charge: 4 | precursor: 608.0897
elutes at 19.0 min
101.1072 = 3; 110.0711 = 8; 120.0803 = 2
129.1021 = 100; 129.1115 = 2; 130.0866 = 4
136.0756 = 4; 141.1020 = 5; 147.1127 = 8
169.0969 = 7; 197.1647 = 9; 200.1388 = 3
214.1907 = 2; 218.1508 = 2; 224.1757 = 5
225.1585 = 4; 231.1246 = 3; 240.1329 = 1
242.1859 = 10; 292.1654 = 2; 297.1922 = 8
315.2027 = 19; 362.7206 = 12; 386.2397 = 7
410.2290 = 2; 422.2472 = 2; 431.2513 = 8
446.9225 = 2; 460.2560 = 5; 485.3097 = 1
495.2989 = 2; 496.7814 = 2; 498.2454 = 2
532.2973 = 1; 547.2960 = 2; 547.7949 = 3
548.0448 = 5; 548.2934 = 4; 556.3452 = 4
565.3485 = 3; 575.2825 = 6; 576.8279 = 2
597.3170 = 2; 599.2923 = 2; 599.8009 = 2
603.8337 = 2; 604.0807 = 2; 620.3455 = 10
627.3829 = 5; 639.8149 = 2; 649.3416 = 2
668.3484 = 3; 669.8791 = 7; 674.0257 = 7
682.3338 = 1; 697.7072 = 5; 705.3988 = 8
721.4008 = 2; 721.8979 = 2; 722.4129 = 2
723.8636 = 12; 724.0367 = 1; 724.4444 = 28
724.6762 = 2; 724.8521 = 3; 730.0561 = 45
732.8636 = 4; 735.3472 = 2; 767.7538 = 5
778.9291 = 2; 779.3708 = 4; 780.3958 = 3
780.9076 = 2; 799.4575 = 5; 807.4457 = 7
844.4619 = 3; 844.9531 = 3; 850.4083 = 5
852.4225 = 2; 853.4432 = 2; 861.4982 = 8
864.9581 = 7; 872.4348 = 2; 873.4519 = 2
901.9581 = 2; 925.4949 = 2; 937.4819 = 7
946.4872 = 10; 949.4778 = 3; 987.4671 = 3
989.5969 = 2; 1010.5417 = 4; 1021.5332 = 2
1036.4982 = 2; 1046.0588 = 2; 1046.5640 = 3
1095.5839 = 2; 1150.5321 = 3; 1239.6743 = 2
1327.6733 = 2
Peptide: KLPAKYDGFAVSYKHPAAVAPAK
Conf.: 0.99
Mods: none
Mass error: +1.2 ppm
Source protein: Tetratricopeptide repeat protein (Amuc_0543, B2UP11)
Peak assignments: 101.11 a1, 110.07 immonium H, 120.08 immonium F, 129.10 y1-H2O, 130.09 y1-NH3, 136.08 immonium Y, 141.10 int. PA-CO, 147.11 y1, 169.10 int. PA, 200.14 y2-H2O, 214.19 a2, 218.15 y2, 224.18 b2-H2O, 225.16 b2-NH3, 240.13 int. PAA, 242.19 b2, 292.17 int. KY, 297.19 y3-H2O, 315.20 y3, 362.72 y8^2+, 386.24 y4, 431.25 y9^2+, 446.92 y13^3+, 460.26 int. PAKY, 485.31 y5, 495.30 y10^2+, 547.79 y21^4+, 548.04 y21^4+ iso1, 548.29 y21^4+ iso2, 556.35 y6, 575.28 int. PAKYD, 576.83 y11^2+, 603.83 prec-NH3^4+, 604.08 prec-NH3^4+ iso1, 620.35 y12^2+, 627.38 y7, 669.88 y13^2+, 674.03 y19^3+, 697.71 y20^3+, 705.40 y14^2+, 724.44 y8, 730.06 y21^3+, 767.75 y22^3+, 778.93 y15^2+, 807.45 y16^2+, 844.46 y9-NH3, 844.95 b15-NH3^2+, 861.50 y9, 864.96 y17^2+, 937.48 y18-H2O^2+, 946.49 y18^2+, 989.60 y10, 1010.54 y19^2+, 1046.06 y20^2+, 1046.56 y20^2+ iso1, 1239.67 y12

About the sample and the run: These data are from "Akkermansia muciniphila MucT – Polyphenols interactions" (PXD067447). Biological source: Akkermansia muciniphila ATCC BAA-835. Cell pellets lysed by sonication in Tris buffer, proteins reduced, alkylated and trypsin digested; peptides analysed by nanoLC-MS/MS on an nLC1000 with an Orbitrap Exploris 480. The sample was digested using trypsin. The instrument in this experiment was Orbitrap Exploris 480; ions were fragmented by HCD.